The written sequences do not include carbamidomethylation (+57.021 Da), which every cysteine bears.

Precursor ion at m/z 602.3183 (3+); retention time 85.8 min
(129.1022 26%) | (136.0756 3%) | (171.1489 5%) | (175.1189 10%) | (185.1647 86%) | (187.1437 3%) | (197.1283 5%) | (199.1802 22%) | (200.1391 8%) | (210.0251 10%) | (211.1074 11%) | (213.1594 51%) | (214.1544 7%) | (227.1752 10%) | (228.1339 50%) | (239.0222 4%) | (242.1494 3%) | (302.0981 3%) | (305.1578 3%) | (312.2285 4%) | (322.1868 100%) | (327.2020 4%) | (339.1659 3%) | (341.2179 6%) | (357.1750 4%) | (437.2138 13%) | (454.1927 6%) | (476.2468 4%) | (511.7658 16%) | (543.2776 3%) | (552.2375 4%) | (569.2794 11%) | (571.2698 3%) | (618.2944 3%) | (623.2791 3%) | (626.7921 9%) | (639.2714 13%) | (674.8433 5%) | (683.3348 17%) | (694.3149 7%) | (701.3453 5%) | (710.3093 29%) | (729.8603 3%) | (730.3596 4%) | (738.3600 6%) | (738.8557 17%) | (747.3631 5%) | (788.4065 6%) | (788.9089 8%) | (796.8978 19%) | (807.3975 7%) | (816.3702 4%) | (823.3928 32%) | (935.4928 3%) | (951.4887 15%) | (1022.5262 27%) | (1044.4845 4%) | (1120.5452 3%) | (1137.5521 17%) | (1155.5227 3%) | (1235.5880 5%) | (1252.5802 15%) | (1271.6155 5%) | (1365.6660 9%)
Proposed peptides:
#1 LVVQIDN(deam)AKLASDDFR (prob. 99%)
PTMs: deamidation on N7 | Calculated mass: 1803.9367 Da | Precursor mass error: -2.0 ppm | Matched intensity: 77% | Backbone bonds with an ion: 14 of 15 | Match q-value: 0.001 | Residues whose order the peaks leave open: L1-V2
Peak labels: 175.1189 (y1), 185.1647 (a2), 200.1391 (internal AK), 213.1594 (b2), 214.1544 (internal QI-CO), 228.1339 (internal VQ), 242.1494 (internal QI), 302.0981 (internal DN(deam)A), 305.1578 (y2-NH3), 312.2285 (b3), 322.1868 (y2), 327.2020 (internal VVQ), 341.2179 (internal VQI), 357.1750 (internal QID), 437.2138 (y3), 476.2468 (y8^2), 511.7658 (y9^2), 552.2375 (y4), 569.2794 (y10^2), 626.7921 (y11^2), 639.2714 (y5), 683.3348 (y12^2), 710.3093 (y6), 738.3600 (y13-H2O^2), 738.8557 (y13-NH3^2), 747.3631 (y13^2), 796.8978 (y14^2), 807.3975 (b15-NH3^2), 823.3928 (y7), 951.4887 (y8), 1022.5262 (y9), 1137.5521 (y10), 1252.5802 (y11), 1365.6660 (y12)

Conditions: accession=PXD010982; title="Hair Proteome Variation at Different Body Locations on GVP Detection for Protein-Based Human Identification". Taxonomy: Homo sapiens. Single hairs solubilised by ultrasonication in DTT/ammonium bicarbonate/sodium dodecanoate, alkylated, detergent removed by ethyl acetate extraction, spin-filter concentrated, trypsin digested; nano-LC C18 107-min gradient, Q Exactive Plus, positive mode, data-dependent top-10 HCD. The digest was prepared with trypsin. Fragmentation was done with HCD.